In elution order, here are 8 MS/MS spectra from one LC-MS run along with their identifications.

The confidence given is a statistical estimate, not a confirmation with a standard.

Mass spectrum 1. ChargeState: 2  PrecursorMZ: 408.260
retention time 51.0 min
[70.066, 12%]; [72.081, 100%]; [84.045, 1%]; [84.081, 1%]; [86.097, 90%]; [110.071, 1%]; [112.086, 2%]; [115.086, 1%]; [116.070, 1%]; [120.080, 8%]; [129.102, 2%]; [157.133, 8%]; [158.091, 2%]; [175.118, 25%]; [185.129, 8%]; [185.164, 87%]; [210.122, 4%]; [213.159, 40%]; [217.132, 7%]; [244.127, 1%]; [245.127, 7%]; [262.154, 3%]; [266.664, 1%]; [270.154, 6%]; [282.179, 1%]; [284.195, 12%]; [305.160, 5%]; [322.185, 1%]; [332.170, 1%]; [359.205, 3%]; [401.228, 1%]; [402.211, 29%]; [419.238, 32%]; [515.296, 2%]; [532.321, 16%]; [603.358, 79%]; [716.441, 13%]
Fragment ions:
- y1, 175.118
- y2, 322.185
- y3, 419.238
- y4, 532.321
- y4(2+), 266.664
- y5, 603.358
- y6, 716.441
- b2, 213.159
- b3, 284.195
- y1-NH3, 158.091
- y2-NH3, 305.160
- y3-H2O, 401.228
- y3-NH3, 402.211
- y4-NH3, 515.296
- a2, 185.164
- internal-LA-CO, 157.133
- internal-LA, 185.129
- internal-PF-CO, 217.132
- internal-PF, 245.127
- internal-ALP, 282.179
- immonium P, 70.066
- immonium V, 72.081
- immonium L/I, 86.097
- immonium R-NH3, 112.086
- immonium F, 120.080
Proposed sequence: VLALPFR [0.99]
Stretches of unproven order: none

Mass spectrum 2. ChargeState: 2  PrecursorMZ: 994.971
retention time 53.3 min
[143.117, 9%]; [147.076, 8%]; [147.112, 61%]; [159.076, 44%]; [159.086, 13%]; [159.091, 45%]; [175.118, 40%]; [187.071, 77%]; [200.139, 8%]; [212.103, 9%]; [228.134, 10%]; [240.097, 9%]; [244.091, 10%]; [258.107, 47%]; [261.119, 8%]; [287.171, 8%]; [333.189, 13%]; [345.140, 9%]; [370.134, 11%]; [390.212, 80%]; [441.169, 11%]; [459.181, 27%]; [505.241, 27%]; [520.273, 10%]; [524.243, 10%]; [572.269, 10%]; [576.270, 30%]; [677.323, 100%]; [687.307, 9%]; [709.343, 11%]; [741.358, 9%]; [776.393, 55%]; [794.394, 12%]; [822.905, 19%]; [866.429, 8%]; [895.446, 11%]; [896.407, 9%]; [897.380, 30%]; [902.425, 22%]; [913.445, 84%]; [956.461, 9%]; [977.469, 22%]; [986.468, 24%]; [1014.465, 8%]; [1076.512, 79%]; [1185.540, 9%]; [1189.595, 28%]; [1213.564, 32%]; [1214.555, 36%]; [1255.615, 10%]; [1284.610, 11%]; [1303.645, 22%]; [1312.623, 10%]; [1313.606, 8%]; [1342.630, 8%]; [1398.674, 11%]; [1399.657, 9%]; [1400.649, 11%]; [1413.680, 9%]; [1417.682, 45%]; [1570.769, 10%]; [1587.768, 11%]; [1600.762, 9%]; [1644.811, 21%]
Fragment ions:
- y1, 147.112
- y2, 333.189
- y3, 390.212
- y4, 505.241
- y5, 576.270
- y6, 677.323
- y7, 776.393
- y10, 1189.595
- y11, 1303.645
- y12, 1417.682
- y12(2+), 709.343
- y14, 1587.768
- y14(2+), 794.394
- y15, 1644.811
- y15(2+), 822.905
- y16(2+), 866.429
- b2, 187.071
- b3, 258.107
- b4, 345.140
- b6, 459.181
- b7, 572.269
- b10, 913.445
- b11, 1076.512
- b12, 1213.564
- b13, 1312.623
- b14, 1413.680
- y8-H2O, 895.446
- y12-H2O, 1399.657
- y12-NH3, 1400.649
- y14-NH3, 1570.769
- b3-H2O, 240.097
- b6-H2O, 441.169
- b10-NH3, 896.407
- a2, 159.076
- prec-NH3(2+), 986.468
- internal-IN-CO, 200.139
- internal-IN, 228.134
- internal-ADG, 244.091
- immonium W, 159.091
Proposed sequence: DAASGGINNLYHVTADGWK [0.90]
Stretches of unproven order: D1-A2

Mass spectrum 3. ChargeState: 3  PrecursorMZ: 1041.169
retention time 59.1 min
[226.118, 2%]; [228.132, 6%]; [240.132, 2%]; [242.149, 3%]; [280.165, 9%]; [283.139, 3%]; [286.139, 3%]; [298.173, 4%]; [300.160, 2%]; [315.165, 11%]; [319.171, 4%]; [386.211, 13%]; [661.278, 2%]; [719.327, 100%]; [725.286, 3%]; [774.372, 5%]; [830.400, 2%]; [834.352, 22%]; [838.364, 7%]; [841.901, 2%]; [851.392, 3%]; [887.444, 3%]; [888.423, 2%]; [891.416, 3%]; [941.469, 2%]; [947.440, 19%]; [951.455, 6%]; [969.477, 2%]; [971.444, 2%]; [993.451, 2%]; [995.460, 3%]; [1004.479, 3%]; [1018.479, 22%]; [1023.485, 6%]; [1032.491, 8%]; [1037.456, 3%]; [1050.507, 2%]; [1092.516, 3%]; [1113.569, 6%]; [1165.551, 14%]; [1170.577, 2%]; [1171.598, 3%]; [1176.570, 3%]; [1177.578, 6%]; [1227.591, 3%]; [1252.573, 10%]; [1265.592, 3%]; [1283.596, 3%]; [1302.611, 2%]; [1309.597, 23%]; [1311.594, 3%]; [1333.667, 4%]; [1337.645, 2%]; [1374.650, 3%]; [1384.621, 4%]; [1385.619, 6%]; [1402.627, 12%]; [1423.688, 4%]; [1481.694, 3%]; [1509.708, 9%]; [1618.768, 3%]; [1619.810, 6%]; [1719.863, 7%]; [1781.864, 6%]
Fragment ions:
- y3, 319.171
- y7, 719.327
- y8, 834.352
- y9, 947.440
- y10, 1018.479
- y11, 1165.551
- y12, 1252.573
- y13, 1309.597
- y15, 1509.708
- y17, 1719.863
- b3, 315.165
- b9, 971.444
- b13, 1402.627
- b26(2+), 1337.645
- b12-H2O, 1283.596
- b13-H2O, 1384.621
- b13-NH3, 1385.619
- b14-H2O, 1481.694
- b16-NH3(2+), 841.901
- a13, 1374.650
- internal-NL, 228.132
- internal-PIS-H2O, 280.165
- internal-STP, 286.139
- internal-PIS, 298.173
Proposed sequence: SNLAENNEVDKSTPISLGSFALDPSSESGR [0.90]
Stretches of unproven order: S1-L3, A4-V9, D10-T13, P14-I15, S16-L17, P24-S26, S28-R30

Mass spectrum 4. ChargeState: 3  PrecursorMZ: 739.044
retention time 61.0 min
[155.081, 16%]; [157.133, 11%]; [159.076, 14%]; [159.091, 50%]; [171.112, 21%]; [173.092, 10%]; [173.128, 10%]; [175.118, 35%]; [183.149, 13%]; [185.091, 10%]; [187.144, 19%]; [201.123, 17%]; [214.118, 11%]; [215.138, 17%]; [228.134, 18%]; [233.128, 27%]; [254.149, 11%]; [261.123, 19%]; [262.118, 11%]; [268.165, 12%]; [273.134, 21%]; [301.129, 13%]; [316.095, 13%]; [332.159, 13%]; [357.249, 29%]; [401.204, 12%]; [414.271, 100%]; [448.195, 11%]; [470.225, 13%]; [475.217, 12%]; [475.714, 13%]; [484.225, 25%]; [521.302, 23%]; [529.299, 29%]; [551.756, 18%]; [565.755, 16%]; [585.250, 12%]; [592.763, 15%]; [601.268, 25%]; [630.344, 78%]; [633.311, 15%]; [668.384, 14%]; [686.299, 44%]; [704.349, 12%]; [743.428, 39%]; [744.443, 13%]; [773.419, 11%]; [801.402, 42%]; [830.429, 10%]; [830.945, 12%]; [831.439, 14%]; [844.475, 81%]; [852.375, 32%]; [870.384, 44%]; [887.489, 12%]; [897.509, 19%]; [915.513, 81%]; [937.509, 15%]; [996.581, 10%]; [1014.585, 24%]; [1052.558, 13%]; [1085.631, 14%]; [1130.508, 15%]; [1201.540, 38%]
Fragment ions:
- y3, 357.249
- y4, 414.271
- y5, 529.299
- y6, 630.344
- y7, 743.428
- y8, 844.475
- y9, 915.513
- y10, 1014.585
- y11, 1085.631
- b2, 301.129
- b3, 448.195
- b4, 585.250
- b5, 686.299
- b7, 870.384
- b8(2+), 484.225
- b9, 1130.508
- b9(2+), 565.755
- b10, 1201.540
- b10(2+), 601.268
- y9-H2O, 897.509
- y10-H2O, 996.581
- b7-H2O, 852.375
- b8-H2O(2+), 475.217
- b8-NH3(2+), 475.714
- b10-NH3(2+), 592.763
- a2, 273.134
- internal-GP, 155.081
- internal-AV, 171.112
- internal-AT, 173.092
- internal-PS, 185.091
- internal-TI-CO, 187.144
- internal-TI, 215.138
- internal-PY-CO, 233.128
- internal-PY, 261.123
- internal-GPL, 268.165
- internal-PYA, 332.159
- immonium W, 159.091
Proposed sequence: NWFHTPSPYAVATITDGPLK [0.99]
Stretches of unproven order: N1-W2, P6-S7, P18-K20

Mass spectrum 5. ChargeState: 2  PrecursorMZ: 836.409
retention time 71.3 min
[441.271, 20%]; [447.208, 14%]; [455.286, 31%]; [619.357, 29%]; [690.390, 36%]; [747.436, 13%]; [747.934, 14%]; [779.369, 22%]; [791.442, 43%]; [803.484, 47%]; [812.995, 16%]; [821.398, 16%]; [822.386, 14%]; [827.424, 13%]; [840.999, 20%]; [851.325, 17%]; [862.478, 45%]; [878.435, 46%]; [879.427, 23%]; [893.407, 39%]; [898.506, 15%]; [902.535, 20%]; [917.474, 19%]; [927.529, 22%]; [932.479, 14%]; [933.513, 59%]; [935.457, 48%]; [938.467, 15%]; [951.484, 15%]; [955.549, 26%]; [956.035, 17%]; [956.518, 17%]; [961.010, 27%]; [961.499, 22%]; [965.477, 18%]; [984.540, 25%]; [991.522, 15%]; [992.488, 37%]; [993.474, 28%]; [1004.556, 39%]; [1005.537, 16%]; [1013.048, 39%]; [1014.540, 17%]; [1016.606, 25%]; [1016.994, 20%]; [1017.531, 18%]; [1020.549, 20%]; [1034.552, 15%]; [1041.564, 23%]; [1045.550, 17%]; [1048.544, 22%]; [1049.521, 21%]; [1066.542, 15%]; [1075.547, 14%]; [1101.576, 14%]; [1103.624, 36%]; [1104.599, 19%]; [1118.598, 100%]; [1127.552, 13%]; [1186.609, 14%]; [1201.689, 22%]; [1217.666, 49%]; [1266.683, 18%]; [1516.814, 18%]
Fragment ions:
- y5, 619.357
- y6, 690.390
- y7, 803.484
- y8, 902.535
- y9, 1016.606
- y10, 1103.624
- y11, 1266.683
- b7-H2O, 851.325
Proposed sequence: EEM[+15.9949]YSNVLASFIPR [0.90]
Stretches of unproven order: E1-M3, S10-R14

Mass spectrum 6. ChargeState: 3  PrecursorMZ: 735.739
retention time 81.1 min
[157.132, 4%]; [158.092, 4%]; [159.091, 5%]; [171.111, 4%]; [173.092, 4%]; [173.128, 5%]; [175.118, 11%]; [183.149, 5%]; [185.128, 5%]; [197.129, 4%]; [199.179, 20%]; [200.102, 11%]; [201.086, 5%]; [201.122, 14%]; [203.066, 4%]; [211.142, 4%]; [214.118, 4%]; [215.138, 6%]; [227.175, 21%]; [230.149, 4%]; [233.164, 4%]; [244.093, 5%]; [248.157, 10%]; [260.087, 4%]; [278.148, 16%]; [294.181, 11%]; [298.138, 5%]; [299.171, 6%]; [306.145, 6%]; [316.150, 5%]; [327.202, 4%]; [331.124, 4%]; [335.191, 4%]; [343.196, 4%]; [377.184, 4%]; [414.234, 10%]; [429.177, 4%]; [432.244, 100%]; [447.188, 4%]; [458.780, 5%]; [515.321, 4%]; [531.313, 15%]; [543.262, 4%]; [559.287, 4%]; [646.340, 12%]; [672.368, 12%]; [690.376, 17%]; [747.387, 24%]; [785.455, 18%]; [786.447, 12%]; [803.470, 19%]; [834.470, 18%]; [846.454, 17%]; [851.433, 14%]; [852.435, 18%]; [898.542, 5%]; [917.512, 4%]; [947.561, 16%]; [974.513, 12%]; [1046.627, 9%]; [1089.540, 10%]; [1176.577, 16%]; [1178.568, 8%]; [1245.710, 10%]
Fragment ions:
- y2, 248.157
- y3, 335.191
- y4, 432.244
- y5, 531.313
- y6, 646.340
- y7, 747.387
- y8, 846.454
- y10, 974.513
- y11, 1089.540
- y12, 1176.577
- b2, 200.102
- b6, 690.376
- b7, 803.470
- y2-H2O, 230.149
- y4-H2O, 414.234
- b4-NH3, 447.188
- b5-H2O, 559.287
- b6-H2O, 672.368
- b7-H2O, 785.455
- b8-H2O, 898.542
- internal-AV, 171.111
- internal-LS-CO, 173.128
- internal-VP, 197.129
- internal-IL-CO, 199.179
- internal-LS, 201.122
- internal-SD, 203.066
- internal-TI, 215.138
- internal-IL, 227.175
- internal-DGA, 244.093
- internal-SDG, 260.087
- internal-LSD-H2O, 298.138
- internal-LSD, 316.150
- internal-SDGA, 331.124
Proposed sequence: QAYTILLILSDGAVTDVPSTK [0.99]
Stretches of unproven order: Q1-A2, Y3-L6, G12-A13, T20-K21

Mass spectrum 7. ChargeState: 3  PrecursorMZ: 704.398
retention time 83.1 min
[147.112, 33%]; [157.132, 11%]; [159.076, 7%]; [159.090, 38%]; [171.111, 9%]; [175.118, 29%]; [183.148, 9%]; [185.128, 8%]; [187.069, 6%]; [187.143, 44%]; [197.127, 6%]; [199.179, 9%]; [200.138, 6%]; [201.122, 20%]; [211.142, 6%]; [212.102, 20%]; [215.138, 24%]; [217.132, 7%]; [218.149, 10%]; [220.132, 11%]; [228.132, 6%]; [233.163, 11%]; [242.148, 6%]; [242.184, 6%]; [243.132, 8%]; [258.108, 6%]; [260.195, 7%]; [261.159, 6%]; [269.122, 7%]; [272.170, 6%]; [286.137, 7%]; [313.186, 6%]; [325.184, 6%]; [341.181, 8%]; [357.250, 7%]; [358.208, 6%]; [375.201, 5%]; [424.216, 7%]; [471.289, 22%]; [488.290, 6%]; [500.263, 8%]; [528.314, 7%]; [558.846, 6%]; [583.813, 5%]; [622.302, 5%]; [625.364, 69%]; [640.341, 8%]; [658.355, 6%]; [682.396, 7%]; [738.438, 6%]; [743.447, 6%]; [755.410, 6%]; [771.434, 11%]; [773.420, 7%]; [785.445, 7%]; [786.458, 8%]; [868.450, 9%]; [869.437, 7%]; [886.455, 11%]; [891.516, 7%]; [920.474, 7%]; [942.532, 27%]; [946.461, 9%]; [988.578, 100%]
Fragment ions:
- y1, 147.112
- y2, 260.195
- y3, 357.250
- y4, 471.289
- y5, 528.314
- y6, 625.364
- y6(2+), 313.186
- y7, 738.438
- y9, 942.532
- b2, 215.138
- b9, 886.455
- y2-H2O, 242.184
- b2-H2O, 197.127
- b9-H2O, 868.450
- a2, 187.143
- internal-AVG, 228.132
- internal-EGA, 258.108
- internal-PGN, 269.122
- internal-NPL, 325.184
- internal-FIP, 358.208
- internal-AVGF, 375.201
Proposed sequence: TLEGADSLVIAVGFIPGNPLK [0.99]
Stretches of unproven order: T1-L2, E3-V9, I10-V12, G13-F14

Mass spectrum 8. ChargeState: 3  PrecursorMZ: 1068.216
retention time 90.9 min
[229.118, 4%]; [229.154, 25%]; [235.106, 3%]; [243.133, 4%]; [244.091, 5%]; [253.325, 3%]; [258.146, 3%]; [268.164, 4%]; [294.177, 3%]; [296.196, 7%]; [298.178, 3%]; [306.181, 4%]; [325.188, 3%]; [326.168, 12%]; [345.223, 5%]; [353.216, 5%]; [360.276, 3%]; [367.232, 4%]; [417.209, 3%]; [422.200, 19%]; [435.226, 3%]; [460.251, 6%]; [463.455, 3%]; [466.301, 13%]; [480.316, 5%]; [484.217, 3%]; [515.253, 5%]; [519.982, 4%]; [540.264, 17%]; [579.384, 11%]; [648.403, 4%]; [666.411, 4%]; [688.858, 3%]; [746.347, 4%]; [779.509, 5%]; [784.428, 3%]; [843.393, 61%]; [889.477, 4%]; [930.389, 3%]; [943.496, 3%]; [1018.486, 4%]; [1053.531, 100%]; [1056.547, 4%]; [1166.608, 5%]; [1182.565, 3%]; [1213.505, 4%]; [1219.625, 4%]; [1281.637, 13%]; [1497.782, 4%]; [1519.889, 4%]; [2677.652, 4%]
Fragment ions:
- y3, 345.223
- y4, 460.251
- y7, 746.347
- y8, 843.393
- y8(2+), 422.200
- y10, 1053.531
- y11, 1166.608
- y12, 1281.637
- b5, 480.316
- b6, 579.384
- b7, 666.411
- b8, 779.509
- b7-H2O, 648.403
- internal-LD, 229.118
- internal-GIP, 268.164
- internal-PVV, 296.196
- internal-PDL, 326.168
- internal-GIPV, 367.232
- internal-PDLVD, 540.264
Proposed sequence: LGIPVVSILDTNC[+57.0215]DPDLVDIPIPGNDDAVR [0.90]
Stretches of unproven order: L1-V5, L9-V18, P21-I22, G24-D26, A28-R30

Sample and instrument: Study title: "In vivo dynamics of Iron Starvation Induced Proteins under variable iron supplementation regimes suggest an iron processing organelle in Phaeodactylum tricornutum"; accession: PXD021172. Organism of origin: Phaeodactylum tricornutum. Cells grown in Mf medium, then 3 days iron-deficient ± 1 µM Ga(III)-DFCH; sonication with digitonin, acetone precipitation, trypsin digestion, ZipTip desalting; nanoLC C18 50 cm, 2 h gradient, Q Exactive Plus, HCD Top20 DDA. Recorded for this sample: material: cells. The peptides result from digestion with trypsin. The peptides were measured on Q Exactive Plus.